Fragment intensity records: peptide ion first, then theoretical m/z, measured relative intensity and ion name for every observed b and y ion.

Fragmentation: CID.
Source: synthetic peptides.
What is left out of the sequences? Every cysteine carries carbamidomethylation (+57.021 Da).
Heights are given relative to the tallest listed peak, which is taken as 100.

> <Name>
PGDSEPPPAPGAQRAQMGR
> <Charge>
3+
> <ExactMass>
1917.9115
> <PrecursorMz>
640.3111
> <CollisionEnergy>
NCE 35
m/z,Rel. Int.,Ion
182.094,1,y3 2+
232.140,1,y2
246.123,1,y4 2+
270.108,6,b3
357.140,3,b4
363.181,1,y3
459.240,2,y8 2+
486.183,15,b5
491.239,1,y4
536.277,2,y10 2+
562.277,1,y5
583.236,5,b6
620.322,4,y12 2+
668.849,7,y13 2+
679.328,1,b14 2+
680.289,1,b7
717.375,100,y14 2+
718.378,20,y6
777.341,1,b8
778.876,1,b16 2+
781.896,2,y15 2+
825.412,5,y16 2+
844.396,1,b17 2+
848.378,1,b9
872.907,1,b18 2+
882.926,5,y17 2+
911.437,4,y18 2+
917.473,1,y8
945.431,1,b10
974.495,1,y9
1002.453,1,b11
1071.548,1,y10
1073.490,1,b12
1239.637,1,y12
1562.786,1,y15

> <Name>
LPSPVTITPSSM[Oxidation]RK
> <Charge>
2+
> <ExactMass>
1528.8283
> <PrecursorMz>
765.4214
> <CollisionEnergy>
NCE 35
m/z,Rel. Int.,Ion
298.176,9,b3
303.214,3,y2
395.229,2,b4
411.711,6,y7 2+
450.249,2,y3
468.253,2,y8 2+
494.297,14,b5
518.776,6,y9 2+
537.281,4,y4
568.311,3,y10 2+
595.345,10,b6
616.837,100,y11 2+
624.313,5,y5
660.353,65,y12 2+
692.369,19,b13 2+
708.429,62,b7
708.879,62,y13 2+
721.366,65,y6
809.477,7,b8
822.414,57,y7
906.529,2,b9
935.498,19,y8
993.562,1,b10
1036.546,26,y9
1080.594,2,b11
1135.614,3,y10
1227.629,1,b12
1232.667,13,y11
1319.699,14,y12
1383.730,2,b13
1416.752,1,y13

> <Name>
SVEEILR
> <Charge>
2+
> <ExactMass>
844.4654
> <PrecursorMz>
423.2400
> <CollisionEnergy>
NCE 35
m/z,Rel. Int.,Ion
175.119,6,y1
187.108,30,b2
265.668,1,y4 2+
288.203,7,y2
316.150,5,b3
330.190,7,y5 2+
379.724,2,y6 2+
401.287,6,y3
445.193,3,b4
530.330,15,y4
558.277,3,b5
659.372,100,y5
671.361,3,b6
758.441,1,y6

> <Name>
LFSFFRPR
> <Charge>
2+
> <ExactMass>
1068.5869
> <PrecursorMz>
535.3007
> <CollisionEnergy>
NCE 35
m/z,Rel. Int.,Ion
175.119,23,y1
261.160,40,b2
272.172,51,y2
288.174,12,y4 2+
348.192,19,b3
361.708,24,y5 2+
405.224,100,y6 2+
428.273,25,y3
448.245,9,b7 2+
478.759,96,y7 2+
495.260,21,b4
575.341,35,y4
642.329,6,b5
722.410,25,y5
798.430,56,b6
809.442,91,y6
895.482,20,b7
956.510,8,y7

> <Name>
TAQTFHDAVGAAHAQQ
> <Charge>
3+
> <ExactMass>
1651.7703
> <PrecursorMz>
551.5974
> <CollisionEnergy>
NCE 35
m/z,Rel. Int.,Ion
173.092,2,b2
242.119,1,y4 2+
275.135,1,y2
277.638,1,y5 2+
301.151,1,b3
313.156,1,y6 2+
341.667,4,y7 2+
343.666,1,b6 2+
346.172,1,y3
391.201,2,y8 2+
401.180,1,b7 2+
402.198,1,b4
426.720,1,y9 2+
436.698,4,b8 2+
483.231,2,y4
484.233,1,y10 2+
486.233,24,b9 2+
514.743,5,b10 2+
554.268,1,y5
585.781,2,b12 2+
625.305,3,y6
626.297,3,y12 2+
654.310,3,b13 2+
676.821,7,y13 2+
682.327,20,y7
686.326,1,b6
689.829,4,b14 2+
740.850,23,y14 2+
753.858,100,b15 2+
776.369,1,y15 2+
781.395,2,y8
801.353,1,b7
852.432,1,y9
872.390,8,b8
967.459,1,y10
971.458,5,b9
1028.480,1,b10
1099.517,1,b11
1170.554,1,b12
1251.587,1,y12
1378.650,1,b14

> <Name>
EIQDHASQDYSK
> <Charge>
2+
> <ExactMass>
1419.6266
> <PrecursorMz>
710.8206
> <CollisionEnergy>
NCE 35
m/z,Rel. Int.,Ion
234.145,20,y2
243.134,3,b2
347.661,1,b6 2+
364.167,2,y6 2+
371.193,3,b3
397.208,100,y3
468.215,33,y8 2+
486.219,5,b4
512.235,26,y4
525.728,4,y9 2+
589.757,48,y10 2+
594.252,4,b10 2+
623.278,37,b5
637.768,6,b11 2+
640.294,18,y5
646.299,43,y11 2+
694.315,65,b6
727.326,84,y6
781.348,16,b7
798.363,89,y7
909.406,15,b8
935.422,78,y8
1024.433,76,b9
1050.449,67,y9
1178.507,12,y10
1187.496,29,b10
1274.528,20,b11